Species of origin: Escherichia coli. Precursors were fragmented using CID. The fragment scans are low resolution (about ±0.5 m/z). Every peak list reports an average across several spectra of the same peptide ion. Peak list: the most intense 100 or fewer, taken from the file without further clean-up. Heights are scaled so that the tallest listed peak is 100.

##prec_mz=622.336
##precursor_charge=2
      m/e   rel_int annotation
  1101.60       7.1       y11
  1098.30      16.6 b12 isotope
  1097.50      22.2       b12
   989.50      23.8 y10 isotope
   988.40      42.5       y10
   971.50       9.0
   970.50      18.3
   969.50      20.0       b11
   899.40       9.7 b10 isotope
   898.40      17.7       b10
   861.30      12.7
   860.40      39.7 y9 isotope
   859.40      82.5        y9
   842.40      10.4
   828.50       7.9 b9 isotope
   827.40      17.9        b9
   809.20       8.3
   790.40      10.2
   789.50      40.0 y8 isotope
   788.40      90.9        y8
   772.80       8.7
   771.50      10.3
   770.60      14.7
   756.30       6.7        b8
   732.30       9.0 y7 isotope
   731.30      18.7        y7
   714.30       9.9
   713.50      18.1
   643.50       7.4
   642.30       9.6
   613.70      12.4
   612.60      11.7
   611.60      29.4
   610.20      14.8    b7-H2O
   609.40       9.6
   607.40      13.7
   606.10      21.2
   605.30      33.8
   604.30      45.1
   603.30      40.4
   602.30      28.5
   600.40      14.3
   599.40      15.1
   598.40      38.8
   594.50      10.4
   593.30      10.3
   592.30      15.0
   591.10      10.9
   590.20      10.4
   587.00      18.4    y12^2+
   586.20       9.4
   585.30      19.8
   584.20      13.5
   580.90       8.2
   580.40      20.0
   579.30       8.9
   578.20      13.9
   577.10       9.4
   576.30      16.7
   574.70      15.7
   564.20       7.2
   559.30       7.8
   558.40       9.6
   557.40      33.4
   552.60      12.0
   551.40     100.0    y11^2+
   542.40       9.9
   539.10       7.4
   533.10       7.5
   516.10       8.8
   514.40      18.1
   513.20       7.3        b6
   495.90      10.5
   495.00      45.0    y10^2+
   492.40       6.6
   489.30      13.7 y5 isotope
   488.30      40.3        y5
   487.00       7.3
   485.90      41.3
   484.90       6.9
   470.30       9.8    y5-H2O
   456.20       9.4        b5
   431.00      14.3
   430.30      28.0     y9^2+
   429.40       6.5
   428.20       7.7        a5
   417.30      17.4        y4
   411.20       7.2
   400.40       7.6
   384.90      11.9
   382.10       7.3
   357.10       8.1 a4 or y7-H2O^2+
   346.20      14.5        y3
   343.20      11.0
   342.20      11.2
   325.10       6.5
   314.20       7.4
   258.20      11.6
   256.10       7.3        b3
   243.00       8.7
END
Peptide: AAIEAGDKAAAQK (confident)
Modified residues: none
Chemical formula: C52H90N16O19
Calculated monoisotopic mass: 1242.6568 Da
Explained intensity: 46%
Bond coverage: 11 of 12
Organism: Escherichia coli
Residues whose order the peaks leave open: D7-K8